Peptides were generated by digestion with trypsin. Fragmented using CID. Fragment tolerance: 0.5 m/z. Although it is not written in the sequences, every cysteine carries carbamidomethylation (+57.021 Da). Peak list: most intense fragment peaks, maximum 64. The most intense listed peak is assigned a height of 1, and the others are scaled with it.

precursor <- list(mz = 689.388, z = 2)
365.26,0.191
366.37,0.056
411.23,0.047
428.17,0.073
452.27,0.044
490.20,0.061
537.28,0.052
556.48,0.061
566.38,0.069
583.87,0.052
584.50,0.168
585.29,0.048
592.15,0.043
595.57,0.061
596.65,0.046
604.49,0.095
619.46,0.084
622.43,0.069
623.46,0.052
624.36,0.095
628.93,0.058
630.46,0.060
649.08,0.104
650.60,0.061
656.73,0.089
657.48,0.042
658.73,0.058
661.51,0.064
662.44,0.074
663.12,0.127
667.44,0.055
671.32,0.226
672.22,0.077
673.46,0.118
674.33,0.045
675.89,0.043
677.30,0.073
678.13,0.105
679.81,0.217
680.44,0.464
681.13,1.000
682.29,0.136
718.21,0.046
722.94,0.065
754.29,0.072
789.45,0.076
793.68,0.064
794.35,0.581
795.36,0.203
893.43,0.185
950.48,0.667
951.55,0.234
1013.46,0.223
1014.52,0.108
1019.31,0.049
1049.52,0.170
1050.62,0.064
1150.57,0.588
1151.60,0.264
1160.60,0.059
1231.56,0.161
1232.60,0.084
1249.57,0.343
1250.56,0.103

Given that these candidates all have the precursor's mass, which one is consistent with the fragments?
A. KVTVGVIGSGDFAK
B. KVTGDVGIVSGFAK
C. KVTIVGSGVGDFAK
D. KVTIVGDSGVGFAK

Option A, KVTVGVIGSGDFAK. Number of matched b and y ions: 16 for A, 8 for B, 8 for C and 7 for D.

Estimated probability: 99%
Assigned peaks:
365.26	y3
366.37	y3 13C
411.23	b4-17
428.17	b4
537.28	y5
556.48	a6
566.38	b6-18
584.50	b6
624.36	y6
680.44	precursor-18^2+
681.13	y7
682.29	y7 13C
754.29	b8
794.35	y8
795.36	y8 13C
893.43	y9
950.48	y10
951.55	y10 13C
1013.46	b11
1014.52	b11 13C
1049.52	y11
1050.62	y11 13C
1150.57	y12
1151.60	y12 13C
1160.60	b12
1231.56	b13
1232.60	b13 13C
1249.57	y13
1250.56	y13 13C